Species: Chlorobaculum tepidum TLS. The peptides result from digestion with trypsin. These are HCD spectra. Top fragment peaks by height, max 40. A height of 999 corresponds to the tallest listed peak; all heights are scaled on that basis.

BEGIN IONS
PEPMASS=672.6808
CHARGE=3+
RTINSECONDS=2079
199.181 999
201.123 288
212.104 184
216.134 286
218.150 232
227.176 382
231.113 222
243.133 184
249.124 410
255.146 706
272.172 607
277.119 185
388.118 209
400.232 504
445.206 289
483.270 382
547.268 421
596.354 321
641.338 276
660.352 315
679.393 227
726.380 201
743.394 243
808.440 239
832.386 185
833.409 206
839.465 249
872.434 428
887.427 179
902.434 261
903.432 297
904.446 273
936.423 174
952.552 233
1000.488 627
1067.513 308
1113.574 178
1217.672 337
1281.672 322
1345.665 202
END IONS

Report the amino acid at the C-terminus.
The residue is arginine (R).

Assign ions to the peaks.
199.181 = a2; 227.176 = b2; 255.146 = y2-NH3; 272.172 = y2; 400.232 = y4; 445.206 = int(DSKN); 483.270 = y5-CH4SO; 547.268 = y5; 596.354 = y6-CH4SO; 660.352 = y6; 726.380 = b13-H2O++; 743.394 = y7-CH4SO; 839.465 = b8; 872.434 = y8-CH4SO; 936.423 = y8; 952.552 = b9; 1000.488 = y9-CH4SO; 1113.574 = y10-CH4SO; 1281.672 = y12-CH4SO; 1345.665 = y12

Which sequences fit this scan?
ILDSKNPALQEM[Oxidation]IM[Oxidation]GAPR
Certainty: 99%